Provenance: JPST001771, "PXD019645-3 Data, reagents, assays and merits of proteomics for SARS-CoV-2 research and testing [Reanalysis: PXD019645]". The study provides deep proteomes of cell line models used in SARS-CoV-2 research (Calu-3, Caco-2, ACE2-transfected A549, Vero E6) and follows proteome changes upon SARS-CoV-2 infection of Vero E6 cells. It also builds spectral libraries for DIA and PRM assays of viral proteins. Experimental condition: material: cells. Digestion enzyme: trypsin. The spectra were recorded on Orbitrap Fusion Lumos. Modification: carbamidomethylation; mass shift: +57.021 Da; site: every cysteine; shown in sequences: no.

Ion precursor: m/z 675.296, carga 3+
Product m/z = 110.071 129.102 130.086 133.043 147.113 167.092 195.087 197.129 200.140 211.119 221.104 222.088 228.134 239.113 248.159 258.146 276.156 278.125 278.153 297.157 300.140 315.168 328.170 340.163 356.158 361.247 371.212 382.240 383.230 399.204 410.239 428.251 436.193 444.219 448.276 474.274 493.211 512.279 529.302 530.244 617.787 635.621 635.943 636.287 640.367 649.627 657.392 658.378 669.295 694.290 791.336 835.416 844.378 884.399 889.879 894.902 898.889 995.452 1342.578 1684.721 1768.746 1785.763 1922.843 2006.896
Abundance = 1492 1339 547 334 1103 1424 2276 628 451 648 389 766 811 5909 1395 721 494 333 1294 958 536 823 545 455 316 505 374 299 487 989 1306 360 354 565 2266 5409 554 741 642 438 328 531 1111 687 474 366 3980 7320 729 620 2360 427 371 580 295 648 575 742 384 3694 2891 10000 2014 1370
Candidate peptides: {"THTGERPFFCPSNGCEK": "99%"}
Bonds covered: 10 of 16 | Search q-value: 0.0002 | Residues the ladder does not order: G4-R6, P7-C10, S12-N13
Identified fragments: 147.11 is y1, 276.16 is y2, 436.19 is y3, 493.21 is y4, 694.29 is y6, 791.34 is y7, 1342.58 is y11, 1684.72 is y14, 1785.76 is y15, 1922.84 is y16, 239.11 is b2, 340.16 is b3, 129.10 is y1-H2O, 130.09 is y1-NH3, 258.15 is y2-H2O, 1768.75 is y15-NH3, 884.40 is y15-H2O²⁺, 221.10 is b2-H2O, 211.12 is a2, 669.30 is precursor-H2O³⁺, 356.16 is internal PSNG, 444.22 is internal TGER, 110.07 is immonium H, 133.04 is immonium C(cam)